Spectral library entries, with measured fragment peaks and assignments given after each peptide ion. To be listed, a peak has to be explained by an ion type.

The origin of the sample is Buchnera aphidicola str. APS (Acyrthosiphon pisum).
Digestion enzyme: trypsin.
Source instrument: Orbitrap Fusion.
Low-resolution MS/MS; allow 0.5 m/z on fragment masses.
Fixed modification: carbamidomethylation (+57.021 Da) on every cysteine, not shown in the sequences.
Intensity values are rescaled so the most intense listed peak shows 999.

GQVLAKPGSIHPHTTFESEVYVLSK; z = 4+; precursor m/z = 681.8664
120.1	380	Imm-F
129.2	999	y1-H2O+
136.1	361	Imm-Y
147.2	336	y1+
186.1	931	b2+
234.2	356	y2+
285.2	373	b3+
347.3	330	y3+
446.4	340	y4+
600.9	249	y10++
609.5	412	y5+
662.0	238	b13++
703.5	209	b14-H2O++
708.5	270	y6+
733.5	248	b8-H2O+
901.2	215	b17++
924.5	186	y8+
935.7	198	b18-H2O++ or y16-NH3++
1064.5	239	y19++
ID confidence: 0.99